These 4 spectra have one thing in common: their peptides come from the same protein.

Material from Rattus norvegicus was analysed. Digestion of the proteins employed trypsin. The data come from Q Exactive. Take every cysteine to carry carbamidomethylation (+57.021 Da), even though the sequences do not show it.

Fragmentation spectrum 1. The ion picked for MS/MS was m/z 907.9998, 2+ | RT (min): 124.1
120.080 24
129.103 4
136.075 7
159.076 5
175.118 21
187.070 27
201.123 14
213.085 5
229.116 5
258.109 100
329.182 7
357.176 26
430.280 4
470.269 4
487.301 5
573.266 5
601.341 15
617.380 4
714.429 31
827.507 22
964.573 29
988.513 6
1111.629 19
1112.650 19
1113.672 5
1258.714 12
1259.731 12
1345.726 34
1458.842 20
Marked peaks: y1 at 175.118 | y4 at 430.280 | y5 at 487.301 | y6 at 601.341 | y7 at 714.429 | y8 at 827.507 | y9 at 964.573 | y10 at 1111.629 | y11 at 1258.714 | y12 at 1345.726 | y13 at 1458.842 | b2 at 187.070 | b3 at 258.109 | b4 at 357.176 | b5 at 470.269 | a2 at 159.076 | a4 at 329.182 | int(LS) at 201.123 | imm F at 120.080
Matches:
1. DAAVLSFFHILNGAALR [99%]

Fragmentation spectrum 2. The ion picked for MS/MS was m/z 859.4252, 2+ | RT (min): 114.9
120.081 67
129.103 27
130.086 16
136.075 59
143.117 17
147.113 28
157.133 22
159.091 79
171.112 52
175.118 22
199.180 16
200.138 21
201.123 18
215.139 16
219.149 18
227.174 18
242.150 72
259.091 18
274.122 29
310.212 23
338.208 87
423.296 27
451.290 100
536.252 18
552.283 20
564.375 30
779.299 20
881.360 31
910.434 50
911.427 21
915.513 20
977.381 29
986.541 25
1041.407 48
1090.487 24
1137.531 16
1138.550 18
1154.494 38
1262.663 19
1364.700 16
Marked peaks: y1 at 147.113 | y4 at 536.252 | y7 at 881.360 | y8 at 1041.407 | y9 at 1154.494 | b3 at 338.208 | b4 at 451.290 | b5 at 564.375 | y1-H2O at 129.103 | y1-NH3 at 130.086 | y9-CH4SO at 1090.487 | a3 at 310.212 | a4 at 423.296
Matches:
1. [Gln->pyro-Glu]-QLILLLCSEENM[Oxidation]QK [99%]

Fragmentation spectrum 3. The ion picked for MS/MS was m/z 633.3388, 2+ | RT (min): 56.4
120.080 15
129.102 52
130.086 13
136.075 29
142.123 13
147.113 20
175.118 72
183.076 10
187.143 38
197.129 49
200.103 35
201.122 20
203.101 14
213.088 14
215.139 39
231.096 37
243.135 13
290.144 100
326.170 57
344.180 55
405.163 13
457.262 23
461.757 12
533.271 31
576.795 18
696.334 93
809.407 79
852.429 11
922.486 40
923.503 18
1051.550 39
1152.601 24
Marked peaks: y1 at 175.118 | y2 at 290.144 | y4 at 533.271 | y5 at 696.334 | y6 at 809.407 | y7 at 922.486 | y7^2 at 461.757 | y8 at 1051.550 | y9 at 1152.601 | y9^2 at 576.795 | b2 at 215.139 | b3 at 344.180 | b4 at 457.262 | b2-H2O at 197.129 | b3-H2O at 326.170 | a2 at 187.143 | int(TE-CO) at 203.101 | int(TE-H2O) at 213.088 | int(TE) at 231.096 | int(EL) at 243.135 | imm Y at 136.075
Matches:
1. ITELLYKDDR [99%]

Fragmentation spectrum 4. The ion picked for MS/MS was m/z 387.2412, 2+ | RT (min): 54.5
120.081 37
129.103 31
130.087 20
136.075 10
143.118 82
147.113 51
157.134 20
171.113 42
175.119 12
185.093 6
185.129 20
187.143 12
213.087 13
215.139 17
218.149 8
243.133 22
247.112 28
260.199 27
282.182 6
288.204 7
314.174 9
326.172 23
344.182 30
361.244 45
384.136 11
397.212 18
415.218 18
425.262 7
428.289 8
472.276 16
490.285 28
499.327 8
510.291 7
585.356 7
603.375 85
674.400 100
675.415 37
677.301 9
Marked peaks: y1 at 147.113 | y2 at 260.199 | y3 at 361.244 | y4 at 490.285 | y5 at 603.375 | y6 at 674.400 | b2 at 171.113 | y1-H2O at 129.103 | y1-NH3 at 130.087 | y4-H2O at 472.276 | y5-H2O at 585.356 | a2 at 143.118 | int(AL-CO) at 157.134 | int(AL) at 185.129 | int(TL-CO) at 187.143 | int(TL) at 215.139 | int(LE) at 243.133 | int(ALE) at 314.174 | int(LET-H2O) at 326.172 | int(LET) at 344.182 | int(ALET) at 415.218
Matches:
1. VALETLK [95%]

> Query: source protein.
Leucine-rich PPR motif-containing protein, mitochondrial (Lrpprc, Q5SGE0).

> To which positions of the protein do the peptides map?
ITELLYKDDR (559-568), QLILLLCSEENMQK (683-696), DAAVLSFFHILNGAALR (782-798), VALETLK (1121-1127).

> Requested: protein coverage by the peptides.
48 of the 1392 residues, or 3%.